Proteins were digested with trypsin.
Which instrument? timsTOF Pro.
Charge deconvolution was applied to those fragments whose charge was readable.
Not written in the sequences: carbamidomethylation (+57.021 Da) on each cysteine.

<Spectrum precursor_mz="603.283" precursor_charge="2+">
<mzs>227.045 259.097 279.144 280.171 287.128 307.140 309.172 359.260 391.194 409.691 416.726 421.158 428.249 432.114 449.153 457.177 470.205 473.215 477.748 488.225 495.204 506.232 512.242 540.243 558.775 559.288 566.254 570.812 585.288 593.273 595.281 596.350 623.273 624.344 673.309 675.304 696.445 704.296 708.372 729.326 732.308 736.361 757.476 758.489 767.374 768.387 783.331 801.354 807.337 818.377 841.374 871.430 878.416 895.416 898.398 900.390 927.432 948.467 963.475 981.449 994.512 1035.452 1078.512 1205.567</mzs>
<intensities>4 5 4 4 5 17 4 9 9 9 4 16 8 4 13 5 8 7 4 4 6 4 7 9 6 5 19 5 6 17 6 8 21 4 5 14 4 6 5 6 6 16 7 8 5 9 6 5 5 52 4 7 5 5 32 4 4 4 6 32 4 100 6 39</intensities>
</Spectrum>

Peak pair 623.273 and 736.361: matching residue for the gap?
Gap 113.088: leucine or isoleucine (L/I), residue mass 113.084.

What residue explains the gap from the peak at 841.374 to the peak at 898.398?
The separation is 57.024, consistent with glycine (G) at residue mass 57.021.

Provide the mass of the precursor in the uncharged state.
A neutral mass of 1204.551 Da follows from (m/z − 1.00728) × 2.

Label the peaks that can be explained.
  307.140 y2
  470.205 y3
  841.374 y6
  898.398 y7
  1035.452 y8
  623.273 b6
  736.361 b7
  595.281 a6

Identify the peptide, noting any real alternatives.
AVHGEEIYCK
Assignment confidence: 99%